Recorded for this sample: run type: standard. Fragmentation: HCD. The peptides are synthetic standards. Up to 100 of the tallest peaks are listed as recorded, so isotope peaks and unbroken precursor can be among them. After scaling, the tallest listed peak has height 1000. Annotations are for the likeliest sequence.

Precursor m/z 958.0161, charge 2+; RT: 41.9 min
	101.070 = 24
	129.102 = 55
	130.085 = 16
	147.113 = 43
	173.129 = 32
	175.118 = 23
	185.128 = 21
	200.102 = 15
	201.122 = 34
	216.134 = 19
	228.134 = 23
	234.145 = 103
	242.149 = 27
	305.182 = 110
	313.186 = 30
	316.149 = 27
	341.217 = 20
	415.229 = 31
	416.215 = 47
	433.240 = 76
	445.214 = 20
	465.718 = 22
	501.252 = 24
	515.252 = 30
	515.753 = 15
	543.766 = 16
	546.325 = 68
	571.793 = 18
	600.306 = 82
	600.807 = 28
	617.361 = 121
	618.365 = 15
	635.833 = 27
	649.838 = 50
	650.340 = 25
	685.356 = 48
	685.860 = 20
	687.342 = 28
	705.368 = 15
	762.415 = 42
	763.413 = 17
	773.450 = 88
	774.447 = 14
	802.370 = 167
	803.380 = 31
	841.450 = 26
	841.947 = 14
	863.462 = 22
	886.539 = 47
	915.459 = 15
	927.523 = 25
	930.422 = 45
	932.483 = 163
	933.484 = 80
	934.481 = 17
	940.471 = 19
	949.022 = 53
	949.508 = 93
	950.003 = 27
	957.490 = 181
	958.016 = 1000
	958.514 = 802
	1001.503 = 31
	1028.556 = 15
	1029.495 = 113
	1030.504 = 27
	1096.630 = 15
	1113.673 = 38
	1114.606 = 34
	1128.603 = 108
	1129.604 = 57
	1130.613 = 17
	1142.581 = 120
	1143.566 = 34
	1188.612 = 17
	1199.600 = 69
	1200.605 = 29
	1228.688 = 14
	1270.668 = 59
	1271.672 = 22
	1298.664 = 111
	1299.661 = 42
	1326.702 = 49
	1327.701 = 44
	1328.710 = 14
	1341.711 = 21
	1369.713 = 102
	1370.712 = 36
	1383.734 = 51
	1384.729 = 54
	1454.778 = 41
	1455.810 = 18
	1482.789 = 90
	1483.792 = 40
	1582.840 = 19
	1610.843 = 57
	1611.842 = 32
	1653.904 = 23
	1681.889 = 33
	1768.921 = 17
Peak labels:
* 147.113 = y1 +K
* 234.145 = y2 +S
* 305.182 = y3 +A
* 433.240 = y4 +Q
* 546.325 = y5 +L
* 617.361 = y6 +A
* 773.450 = y8 +GV
* 886.539 = y9 +I
* 1113.673 = y11 +QV
* 1228.688 = y12 +D
* 445.214 = b4
* 687.342 = b6 +LE
* 802.370 = b7 +D
* 930.422 = b8 +Q
* 1029.495 = b9 +V
* 515.252 = b9 2+
* 1142.581 = b10 +I
* 571.793 = b10 2+
* 1199.600 = b11 +G
* 600.306 = b11 2+
* 1298.664 = b12 +V
* 649.838 = b12 2+
* 1369.713 = b13 +A
* 685.356 = b13 2+
* 1482.789 = b14 +L
* 1610.843 = b15 +Q
* 1681.889 = b16 +A
* 841.450 = b16 2+
* 1768.921 = b17 +S
* 129.102 = y1-H2O
* 130.085 = y1-NH3
* 216.134 = y2-H2O
* 415.229 = y4-H2O
* 416.215 = y4-NH3
* 1096.630 = y11-NH3
* 1001.503 = a9
* 1270.668 = a12
* 1341.711 = a13
* 949.508 = prec-NH3 2+
* 958.016 = prec 2+
* 185.128 = internal-AL
* 200.102 = internal-QA
* 228.134 = internal-QV
* 242.149 = internal-LQ
* 313.186 = internal-ALQ
* 341.217 = internal-QVI
* 101.070 = immonium Q
* 515.753 = b9 2+ iso1
* 600.807 = b11 2+ iso1
* 618.365 = y6 iso1
* 650.340 = b12 2+ iso1
* 685.860 = b13 2+ iso1
* 774.447 = y8 iso1
* 803.380 = b7 iso1
* 841.947 = b16 2+ iso1
* 950.003 = prec-NH3 2+ iso1
* 958.514 = prec 2+ iso1
* 1030.504 = b9 iso1
* 1200.605 = b11 iso1
* 1271.672 = a12 iso1
* 1299.661 = b12 iso1
* 1370.712 = b13 iso1
* 1483.792 = b14 iso1
* 1611.842 = b15 iso1
Peptide: SNSRLEDQVIGVALQASK
Reliability: 0.99
Modified residues: none
Backbone bonds with an ion: 13 of 17
Measured neutral mass: 1914.018 Da
Order not shown by the fragments: S1-R4, L5-E6